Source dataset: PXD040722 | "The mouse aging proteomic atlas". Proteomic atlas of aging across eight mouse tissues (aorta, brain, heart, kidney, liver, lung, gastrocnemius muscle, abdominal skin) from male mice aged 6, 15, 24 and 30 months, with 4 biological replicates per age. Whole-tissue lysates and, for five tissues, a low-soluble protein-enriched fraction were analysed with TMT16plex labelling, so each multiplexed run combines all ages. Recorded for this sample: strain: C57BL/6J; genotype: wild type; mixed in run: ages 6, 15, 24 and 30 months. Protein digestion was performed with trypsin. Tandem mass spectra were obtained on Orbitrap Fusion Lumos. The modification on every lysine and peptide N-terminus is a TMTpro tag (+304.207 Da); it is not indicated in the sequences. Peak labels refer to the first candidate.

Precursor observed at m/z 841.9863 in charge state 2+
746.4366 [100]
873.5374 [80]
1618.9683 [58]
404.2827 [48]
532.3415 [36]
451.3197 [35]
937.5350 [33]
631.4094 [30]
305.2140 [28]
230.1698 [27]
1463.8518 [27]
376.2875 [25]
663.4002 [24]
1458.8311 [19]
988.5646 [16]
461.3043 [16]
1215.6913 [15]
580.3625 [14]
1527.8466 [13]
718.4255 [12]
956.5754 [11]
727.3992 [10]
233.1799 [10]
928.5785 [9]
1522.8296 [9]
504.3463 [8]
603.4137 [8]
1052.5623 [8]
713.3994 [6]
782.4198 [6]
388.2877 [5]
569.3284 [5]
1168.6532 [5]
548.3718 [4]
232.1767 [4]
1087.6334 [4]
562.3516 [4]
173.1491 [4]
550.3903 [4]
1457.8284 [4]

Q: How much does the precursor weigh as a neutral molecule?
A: 1681.958 Da, found by subtracting 1.00728 from the m/z and multiplying the difference by 2.

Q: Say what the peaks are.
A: cleaved tag at 305.2140 | a1 at 376.2875 | b1 at 404.2827 | y1 at 451.3197 | b2 at 461.3043 | a3 at 504.3463 | b3 at 532.3415 | y2-H2O at 562.3516 | y2 at 580.3625 | a4 at 603.4137 | b4 at 631.4094 | y3-CH4SO at 663.4002 | y3 at 727.3992 | b5 at 746.4366 | y5-CH4SO at 873.5374 | a7 at 928.5785 | y5 at 937.5350 | b7 at 956.5754 | y6-CH4SO at 988.5646 | y6 at 1052.5623 | y7-CH4SO at 1087.6334 | b9-CH4SO at 1168.6532 | y9-CH4SO at 1215.6913

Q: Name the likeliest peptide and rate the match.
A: VGAVDPIM(ox)EK, 99%

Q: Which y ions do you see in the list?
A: y1, y2, y3, y5 and y6.

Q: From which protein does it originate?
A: Argininosuccinate lyase (Asl, Q91YI0), residues 14 to 23.

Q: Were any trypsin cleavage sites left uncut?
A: Missed sites: 0.